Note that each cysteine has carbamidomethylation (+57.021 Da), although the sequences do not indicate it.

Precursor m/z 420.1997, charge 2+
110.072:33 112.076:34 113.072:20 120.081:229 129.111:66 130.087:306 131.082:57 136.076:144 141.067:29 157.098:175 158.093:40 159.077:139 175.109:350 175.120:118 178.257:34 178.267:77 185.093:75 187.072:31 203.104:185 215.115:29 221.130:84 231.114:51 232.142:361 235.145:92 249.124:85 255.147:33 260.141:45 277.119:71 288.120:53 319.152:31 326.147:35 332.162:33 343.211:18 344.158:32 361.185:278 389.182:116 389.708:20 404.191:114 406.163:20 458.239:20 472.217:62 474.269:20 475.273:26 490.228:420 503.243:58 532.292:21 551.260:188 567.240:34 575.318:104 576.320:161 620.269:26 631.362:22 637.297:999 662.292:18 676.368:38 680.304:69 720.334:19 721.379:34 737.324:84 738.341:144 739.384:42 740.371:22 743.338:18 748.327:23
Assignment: TTFEEGR (99%)
Mods: none
Formula: C35H54N10O14
Calculated mass: 838.3821 Da
Error: +3.3 ppm
Bond coverage: 6 of 6
From protein: Tyrosine--tRNA ligase (tyrS, Q2K7Z8)
Location: 325-331
Measured neutral mass: 838.385 Da
Peak identities:
* 120.081 = F immonium
* 158.093 = y1-NH3
* 159.077 = internal-EG-CO
* 175.109 = a2
* 175.120 = y1
* 185.093 = b2-H2O
* 187.072 = internal-EG
* 203.104 = b2
* 215.115 = y2-NH3
* 221.130 = internal-TF-CO
* 231.114 = internal-TF-H2O
* 232.142 = y2
* 249.124 = internal-TF
* 277.119 = internal-FE
* 319.152 = y5²⁺
* 332.162 = b3-H2O
* 344.158 = y3-NH3
* 361.185 = y3
* 406.163 = internal-FEE
* 472.217 = y4-H2O
* 490.228 = y4
* 620.269 = y5-NH3
* 637.297 = y5
* 720.334 = y6-H2O
* 738.341 = y6

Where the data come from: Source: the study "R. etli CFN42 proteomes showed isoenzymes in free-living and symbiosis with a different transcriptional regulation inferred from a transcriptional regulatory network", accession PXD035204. Sample organism: Rhizobium etli CFN 42. Sample conditions: strain: CFN42; material: bacteroids from root nodules; setting: symbiosis with Phaseolus vulgaris; time: 18 days post-inoculation. Digestion of the proteins employed trypsin. Fragment spectra were generated by HCD and measured on LTQ.